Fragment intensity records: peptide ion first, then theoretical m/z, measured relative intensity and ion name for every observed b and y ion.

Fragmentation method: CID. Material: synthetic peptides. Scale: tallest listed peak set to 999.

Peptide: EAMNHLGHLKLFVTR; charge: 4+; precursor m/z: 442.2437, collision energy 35
175.119: 22 [y1]
188.121: 8 [y3^2+]
201.087: 11 [b2]
255.166: 2 [y6^3+]
261.655: 44 [y4^2+]
276.167: 193 [y2]
292.118: 4 [b5^2+]
297.469: 2 [b8^3+]
318.197: 39 [y5^2+]
332.127: 5 [b3]
348.660: 7 [b6^2+]
357.554: 129 [y9^3+]
375.235: 276 [y3]
377.171: 10 [b7^2+]
382.245: 32 [y6^2+]
395.249: 171 [y10^3+]
415.557: 5 [b11^3+]
438.787: 4 [y7^2+]
440.935: 29 [y11^3+]
446.170: 2 [b4]
464.580: 6 [b12^3+]
478.949: 999 [y12^3+]
497.603: 7 [b13^3+]
502.243: 11 [b9^2+]
507.316: 95 [y8^2+]
522.629: 606 [y13^3+]
531.285: 33 [b14^3+]
535.827: 152 [y9^2+]
546.308: 33 [y14^3+]
566.290: 37 [b10^2+]
583.229: 11 [b5]
592.369: 105 [y10^2+]
622.832: 8 [b11^2+]
635.388: 176 [y5]
660.899: 26 [y11^2+]
696.313: 3 [b6]
696.366: 3 [b12^2+]
717.920: 8 [y12^2+]
753.335: 2 [b7]
763.482: 25 [y6]
783.440: 1 [y13^2+]
796.424: 2 [b14^2+]
876.567: 6 [y7]
1003.478: 1 [b9]
1070.647: 1 [y9]
1183.731: 1 [y10]

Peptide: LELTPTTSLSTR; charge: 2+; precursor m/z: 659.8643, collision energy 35
243.134: 130 [b2]
276.167: 5 [y2]
356.218: 69 [b3]
363.199: 28 [y3]
383.209: 1 [y7^2+]
431.735: 108 [y8^2+]
457.266: 248 [b4]
476.283: 16 [y4]
482.259: 30 [y9^2+]
538.801: 64 [y10^2+]
554.318: 5 [b5]
563.315: 38 [y5]
603.322: 14 [y11^2+]
655.366: 1 [b6]
664.362: 5 [y6]
756.414: 16 [b7]
765.410: 13 [y7]
843.446: 7 [b8]
862.463: 999 [y8]
956.530: 22 [b9]
963.511: 200 [y9]
1043.562: 8 [b10]
1076.595: 193 [y10]
1144.610: 3 [b11]
1205.637: 2 [y11]

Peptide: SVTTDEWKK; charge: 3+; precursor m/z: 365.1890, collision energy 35
138.108: 1 [y2^2+]
147.113: 7 [y1]
187.108: 172 [b2]
231.147: 24 [y3^2+]
275.208: 2 [y2]
288.155: 6 [b3]
295.668: 16 [y4^2+]
353.182: 46 [y5^2+]
389.203: 1 [b4]
403.706: 25 [y6^2+]
454.230: 999 [y7^2+]
461.287: 5 [y3]
474.227: 5 [b8^2+]
504.230: 28 [b5]
590.330: 3 [y4]
633.273: 2 [b6]
705.357: 8 [y5]
806.404: 1 [y6]
819.352: 1 [b7]

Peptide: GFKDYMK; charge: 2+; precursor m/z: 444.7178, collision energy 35
147.113: 305 [y1]
205.097: 118 [b2]
224.613: 1 [b4^2+]
278.153: 133 [y2]
333.192: 165 [b3]
342.673: 532 [y5^2+]
371.665: 10 [b6^2+]
416.207: 417 [y6^2+]
441.217: 3 [y3]
448.219: 65 [b4]
556.244: 816 [y4]
611.282: 128 [b5]
684.339: 999 [y5]
742.323: 584 [b6]
831.407: 6 [y6]

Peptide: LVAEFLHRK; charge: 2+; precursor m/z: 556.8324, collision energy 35
213.160: 184 [b2]
277.182: 15 [y4^2+]
284.197: 82 [b3]
303.214: 124 [y2]
350.716: 80 [y5^2+]
413.239: 80 [b4]
415.238: 110 [y6^2+]
440.273: 291 [y3]
450.756: 999 [y7^2+]
483.780: 326 [b8^2+]
500.290: 260 [y8^2+]
553.357: 5 [y4]
560.308: 17 [b5]
673.392: 39 [b6]
700.425: 392 [y5]
810.451: 116 [b7]
829.468: 193 [y6]
900.505: 500 [y7]
966.552: 112 [b8]
999.573: 10 [y8]

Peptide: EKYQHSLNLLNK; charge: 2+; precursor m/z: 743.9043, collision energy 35
258.145: 90 [b2]
261.156: 291 [y2]
374.240: 206 [y3]
387.182: 13 [b6^2+]
401.245: 9 [y7^2+]
421.208: 199 [b3]
469.775: 109 [y8^2+]
487.324: 220 [y4]
500.746: 30 [b8^2+]
549.267: 147 [b4]
557.288: 108 [b9^2+]
601.367: 318 [y5]
613.830: 152 [b10^2+]
615.336: 345 [y10^2+]
670.852: 575 [b11^2+]
679.383: 650 [y11^2+]
686.326: 402 [b5]
714.451: 269 [y6]
773.358: 87 [b6]
801.483: 839 [y7]
886.442: 141 [b7]
938.542: 999 [y8]
1000.485: 121 [b8]
1066.600: 284 [y9]
1113.569: 253 [b9]
1226.653: 439 [b10]
1229.664: 333 [y10]
1340.696: 105 [b11]
1357.759: 5 [y11]

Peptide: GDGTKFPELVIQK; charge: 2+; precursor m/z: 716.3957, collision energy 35
230.077: 9 [b3]
275.171: 61 [y2]
331.125: 56 [b4]
365.229: 6 [y6^2+]
388.255: 129 [y3]
459.220: 95 [b5]
473.237: 10 [b9^2+]
487.289: 81 [y8^2+]
487.324: 81 [y4]
522.772: 41 [b10^2+]
551.337: 110 [y9^2+]
579.314: 25 [b11^2+]
600.408: 95 [y5]
601.861: 47 [y10^2+]
606.288: 345 [b6]
630.372: 653 [y11^2+]
643.343: 19 [b12^2+]
687.885: 29 [y12^2+]
703.341: 9 [b7]
729.451: 17 [y6]
826.503: 999 [y7]
832.384: 67 [b8]
945.468: 159 [b9]
973.572: 663 [y8]
1044.536: 244 [b10]
1101.667: 96 [y9]
1157.620: 243 [b11]
1202.714: 2 [y10]
1259.736: 3 [y11]
1285.679: 104 [b12]

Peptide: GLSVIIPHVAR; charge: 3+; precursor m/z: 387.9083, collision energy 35
171.113: 38 [b2]
173.116: 2 [y3^2+]
175.119: 3 [y1]
241.645: 12 [y4^2+]
246.156: 6 [y2]
258.145: 11 [b3]
290.172: 175 [y5^2+]
345.224: 14 [y3]
346.714: 98 [y6^2+]
357.213: 84 [b4]
403.256: 999 [y7^2+]
409.250: 3 [b8^2+]
452.790: 62 [y8^2+]
458.784: 2 [b9^2+]
470.297: 13 [b5]
482.283: 5 [y4]
494.303: 4 [b10^2+]
496.306: 232 [y9^2+]
552.848: 1 [y10^2+]
579.336: 97 [y5]
583.381: 1 [b6]
692.420: 5 [y6]
805.504: 1 [y7]
817.493: 1 [b8]
904.573: 1 [y8]

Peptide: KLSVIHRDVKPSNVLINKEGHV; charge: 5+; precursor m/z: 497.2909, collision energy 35
165.113: 10 [b3^2+]
221.108: 13 [y4^2+]
228.454: 77 [y6^3+]
242.186: 57 [b2]
255.145: 62 [y2]
266.149: 16 [y7^3+]
271.189: 12 [b5^2+]
278.848: 18 [b7^3+]
285.156: 87 [y5^2+]
312.167: 142 [y3]
317.191: 20 [b8^3+]
329.218: 60 [b3]
336.866: 22 [y9^3+]
339.719: 71 [b6^2+]
342.177: 129 [y6^2+]
350.214: 38 [b9^3+]
392.912: 185 [b10^3+]
398.719: 195 [y7^2+]
403.891: 93 [y11^3+]
425.263: 238 [b11^3+]
428.287: 53 [b4]
436.242: 517 [y12^3+]
441.209: 360 [y4]
454.273: 162 [b12^3+]
455.261: 181 [y8^2+]
475.283: 733 [b8^2+]
478.940: 531 [y13^3+]
492.288: 1 [b13^3+]
504.795: 59 [y9^2+]
511.963: 734 [y14^3+]
524.817: 358 [b9^2+]
541.371: 56 [b5]
550.305: 72 [y15^3+]
563.005: 483 [b15^3+]
569.304: 210 [y5]
600.700: 176 [b16^3+]
602.339: 124 [y16^3+]
605.333: 142 [y11^2+]
637.391: 115 [b11^2+]
638.714: 131 [b17^3+]
648.025: 210 [y17^3+]
653.859: 999 [y12^2+]
678.430: 158 [b6]
680.907: 163 [b12^2+]
681.413: 163 [b18^3+]
683.347: 347 [y6]
685.720: 201 [y18^3+]
718.743: 137 [y19^3+]
724.427: 92 [b19^3+]
743.434: 42 [b20^3+]
767.441: 41 [y14^2+]
785.448: 29 [y21^3+]
787.462: 48 [b14^2+]
789.120: 53 [b21^3+]
796.431: 211 [y7]
834.531: 9 [b7]
844.004: 92 [b15^2+]
900.546: 36 [b16^2+]
909.515: 68 [y8]
949.558: 17 [b8]
957.568: 11 [b17^2+]
971.534: 5 [y17^2+]
1008.584: 11 [y9]
1021.615: 1 [b18^2+]
1028.077: 1 [y18^2+]
1048.626: 15 [b9]
1077.611: 1 [y19^2+]
1121.127: 3 [y20^2+]
1122.627: 2 [y10]
1177.669: 1 [y21^2+]
1209.659: 1 [y11]
1273.774: 1 [b11]
1306.711: 2 [y12]

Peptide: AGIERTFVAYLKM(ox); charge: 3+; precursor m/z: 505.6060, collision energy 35
166.053: 28 [y1]
204.120: 1 [y3^2+]
242.150: 39 [b3]
264.150: 13 [b5^2+]
285.651: 98 [y4^2+]
294.148: 67 [y2]
314.674: 11 [b6^2+]
321.170: 133 [y5^2+]
370.704: 216 [y6^2+]
371.193: 216 [b4]
388.208: 206 [b7^2+]
407.232: 287 [y3]
437.743: 800 [b8^2+]
444.238: 31 [y7^2+]
473.261: 360 [b9^2+]
494.762: 1 [y8^2+]
527.294: 50 [b5]
554.793: 203 [b10^2+]
570.296: 661 [y4]
572.813: 60 [y9^2+]
611.335: 64 [b11^2+]
628.341: 48 [b6]
637.334: 230 [y10^2+]
641.333: 999 [y5]
675.382: 152 [b12^2+]
693.876: 153 [y11^2+]
722.387: 117 [y12^2+]
740.401: 264 [y6]
775.410: 245 [b7]
874.478: 150 [b8]
887.470: 7 [y7]
945.515: 71 [b9]
988.517: 2 [y8]
1108.579: 12 [b10]
1221.663: 28 [b11]

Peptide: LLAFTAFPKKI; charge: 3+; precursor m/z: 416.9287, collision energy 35
132.102: 1 [y1]
227.175: 82 [b2]
243.176: 1 [y4^2+]
260.197: 2 [y2]
298.213: 8 [b3]
316.710: 2 [y5^2+]
352.229: 2 [y6^2+]
388.292: 1 [y3]
402.753: 11 [y7^2+]
445.281: 1 [b4]
476.287: 51 [y8^2+]
485.345: 6 [y4]
495.295: 1 [b9^2+]
511.805: 999 [y9^2+]
546.329: 1 [b5]
559.342: 3 [b10^2+]
568.347: 127 [y10^2+]
617.366: 2 [b6]
632.413: 3 [y5]
703.450: 2 [y6]
764.434: 1 [b7]
804.498: 3 [y7]
861.487: 1 [b8]
951.566: 1 [y8]
1022.603: 1 [y9]

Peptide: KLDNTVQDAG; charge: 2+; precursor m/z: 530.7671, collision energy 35
147.076: 1 [y2]
242.186: 13 [b2]
262.103: 77 [y3]
336.190: 11 [b6^2+]
357.213: 29 [b3]
390.162: 181 [y4]
400.219: 107 [b7^2+]
457.733: 325 [b8^2+]
471.256: 109 [b4]
489.230: 42 [y5]
493.251: 999 [b9^2+]
572.304: 58 [b5]
590.278: 32 [y6]
671.372: 387 [b6]
704.321: 16 [y7]
799.431: 256 [b7]
819.348: 15 [y8]
914.458: 174 [b8]
932.432: 1 [y9]
985.495: 1 [b9]